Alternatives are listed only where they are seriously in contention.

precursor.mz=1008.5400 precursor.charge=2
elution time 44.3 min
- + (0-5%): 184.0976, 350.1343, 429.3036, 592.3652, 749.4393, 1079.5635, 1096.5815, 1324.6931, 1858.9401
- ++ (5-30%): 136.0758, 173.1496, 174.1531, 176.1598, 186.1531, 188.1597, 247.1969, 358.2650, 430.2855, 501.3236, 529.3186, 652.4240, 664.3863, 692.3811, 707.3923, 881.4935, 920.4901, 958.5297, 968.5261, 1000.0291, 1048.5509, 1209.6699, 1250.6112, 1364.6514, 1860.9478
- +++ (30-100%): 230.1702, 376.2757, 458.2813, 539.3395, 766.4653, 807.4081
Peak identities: 136.0758 is immonium Y, 230.1702 is cleaved tag, 350.1343 is AYD internal, 358.2650 is y1-H2O, 376.2757 is y1, 430.2855 is a1, 458.2813 is b1, 501.3236 is a2, 529.3186 is b2, 539.3395 is y2, 652.4240 is y3, 664.3863 is a3, 692.3811 is b3, 749.4393 is y4-NH3, 766.4653 is y4, 807.4081 is b4, 881.4935 is y5, 920.4901 is b5, 968.5261 is y6, 1000.0291 is precursor-NH3^2+, 1048.5509 is b6, 1079.5635 is y7-NH3, 1096.5815 is y7, 1209.6699 is y8, 1250.6112 is b8, 1324.6931 is y9, 1364.6514 is b9
Likeliest peptide: (+229.16)-K(+100.02)AYDLQSDNLYK(+229.16)
Confidence: fairly high, 90%
Mods: a TMT 6/10/11-plex tag on the N-terminus, succinylation on K1 and a TMT 6/10/11-plex tag on K12 | Chemical formula: C85[13C]8H144N18[15N]2O29 | Theoretical neutral mass: 2015.0617 Da | Share of listed intensity explained: 84% | Bonds covered: 11 of 11 | Precursor neutral mass: 2015.065 Da

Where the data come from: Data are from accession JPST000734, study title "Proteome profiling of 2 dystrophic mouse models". The material is from Mus musculus. Sample details: strain: C57BL/6 background; material: tibialis anterior muscle; health: mixed: healthy and Duchenne muscular dystrophy models; time: 80 weeks of age; multiplexed genotypes: wild type, mdx, mdx52 (3 mice each); fraction: IEF fraction 19. Protein digestion was performed with trypsin. Recorded with HCD fragmentation (instrument: Q Exactive).